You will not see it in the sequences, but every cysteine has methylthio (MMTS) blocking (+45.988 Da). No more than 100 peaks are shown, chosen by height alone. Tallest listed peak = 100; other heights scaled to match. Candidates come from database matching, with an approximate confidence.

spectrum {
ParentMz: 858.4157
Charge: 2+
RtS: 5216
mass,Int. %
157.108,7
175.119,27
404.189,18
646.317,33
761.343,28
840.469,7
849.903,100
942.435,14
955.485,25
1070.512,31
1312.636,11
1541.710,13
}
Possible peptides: {"RQAEEIIDDIEGGDR": 0.90}
Modifications: none; Chemical formula: C69H114N22O29; Precursor mass error: +2.7 ppm; Explained intensity: 93%; Cleavages seen: 4 of 14; Protein match: Metalloendopeptidase (HPBE_LOCUS16642, A0A183G4Z8); Species: Heligmosomoides polygyrus
Peak labels: 175.119 y1, 404.189 y4, 646.317 y6, 761.343 y7, 955.485 b8, 1070.512 b9, 1312.636 b11, 1541.710 b14, 157.108 y1-H2O, 849.903 precursor-NH3²⁺

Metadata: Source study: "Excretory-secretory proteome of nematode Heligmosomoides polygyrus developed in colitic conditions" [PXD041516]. Taxonomy: Heligmosomoides polygyrus bakeri. Recorded for this sample: material: excretory-secretory products; time: L4 stage (6 days post infection). Digestion of the proteins employed trypsin. Instrument used: LTQ Orbitrap Elite.